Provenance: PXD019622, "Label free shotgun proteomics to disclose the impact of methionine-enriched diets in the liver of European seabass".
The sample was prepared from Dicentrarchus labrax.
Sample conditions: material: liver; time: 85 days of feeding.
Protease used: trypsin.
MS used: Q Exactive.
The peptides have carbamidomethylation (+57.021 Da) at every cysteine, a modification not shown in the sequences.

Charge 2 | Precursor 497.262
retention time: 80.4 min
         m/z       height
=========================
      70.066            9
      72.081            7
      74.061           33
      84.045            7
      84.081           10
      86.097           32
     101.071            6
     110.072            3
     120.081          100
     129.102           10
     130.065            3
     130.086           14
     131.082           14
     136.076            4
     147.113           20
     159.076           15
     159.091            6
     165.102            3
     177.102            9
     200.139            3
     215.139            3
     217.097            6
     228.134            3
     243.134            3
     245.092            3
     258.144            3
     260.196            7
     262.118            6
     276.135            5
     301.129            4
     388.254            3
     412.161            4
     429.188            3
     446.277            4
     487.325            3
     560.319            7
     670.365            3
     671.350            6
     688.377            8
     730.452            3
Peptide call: TGFQNWLK
ID confidence: near certain
PTMs: none
Formula: C47H68N12O12
Calculated monoisotopic mass: 992.5080 Da
Intensity explained: 79%
Bonds covered: 6 of 7
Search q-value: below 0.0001
Protein: Transgelin (LOC127364138, A0A8C4NZ18)
Position in protein: 50-57
Neutral mass: 992.509 Da
Residues whose order the peaks leave open: T1-G2
Fragment matches: 74.061 = a1, 84.045 = Imm-Q-NH3, 84.081 = Imm-K-NH3, 86.097 = Imm-L/I, 101.071 = Imm-Q, 120.081 = Imm-F, 129.102 = y1-H2O, 130.086 = y1-NH3, 131.082 = a2, 147.113 = y1, 159.076 = b2, 159.091 = Imm-W, 260.196 = y2, 276.135 = int FQ, 301.129 = int NW, 429.188 = int QNW, 446.277 = y3, 560.319 = y4, 671.350 = y5-NH3, 688.377 = y5